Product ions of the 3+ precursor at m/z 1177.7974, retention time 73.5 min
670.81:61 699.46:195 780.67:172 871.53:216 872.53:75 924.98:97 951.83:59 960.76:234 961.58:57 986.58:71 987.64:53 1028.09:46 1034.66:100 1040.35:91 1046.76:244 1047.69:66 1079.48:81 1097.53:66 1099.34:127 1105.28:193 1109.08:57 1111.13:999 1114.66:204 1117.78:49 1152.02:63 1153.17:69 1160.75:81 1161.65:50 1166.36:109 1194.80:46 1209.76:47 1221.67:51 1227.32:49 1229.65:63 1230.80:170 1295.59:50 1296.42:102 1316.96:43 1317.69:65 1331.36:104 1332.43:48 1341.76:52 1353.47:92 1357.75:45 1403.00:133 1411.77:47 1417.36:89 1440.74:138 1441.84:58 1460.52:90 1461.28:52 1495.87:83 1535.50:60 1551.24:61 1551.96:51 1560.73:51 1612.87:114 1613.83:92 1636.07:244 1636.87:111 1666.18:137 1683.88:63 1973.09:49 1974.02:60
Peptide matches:
- SNPDQADVDHDFVGDAC(pam)DSDQDQDGDGHQDSR (35%)
Measured neutral mass: 3530.370 Da
Fragment assignments: 699.46 y6; 780.67 y14(2+); 871.53 y8; 872.53 y8 13C; 924.98 y16(2+); 960.76 y17(2+); 986.58 y9; 987.64 y9 13C; 1040.35 y28(3+); 1046.76 y19(2+); 1079.48 b10; 1097.53 y10-NH3; 1111.13 y30(3+); 1114.66 y10; 1152.02 b21(2+); 1160.75 y21-H2O(2+); 1209.76 b22(2+); 1227.32 y22(2+); 1229.65 y11; 1295.59 y23(2+); 1331.36 b24(2+); 1341.76 b12; 1353.47 y24(2+); 1357.75 y12; 1403.00 y25(2+); 1417.36 b26(2+); 1440.74 b13; 1441.84 b13 13C; 1460.52 y26(2+); 1495.87 y27(2+); 1612.87 b15; 1613.83 b15 13C; 1636.07 b30(2+); 1683.88 b16

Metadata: The material is from Homo sapiens. Sample conditions: material: carotid atherosclerotic plaque tissue; clinical group: carotid atherosclerosis; method: SDS-PAGE in-gel tryptic digest, label-free LC-MS/MS; fraction: gel band 5. Digestion enzyme: trypsin. Fragment ions were generated by CID. MS2 resolution: low (0.5 m/z tolerance).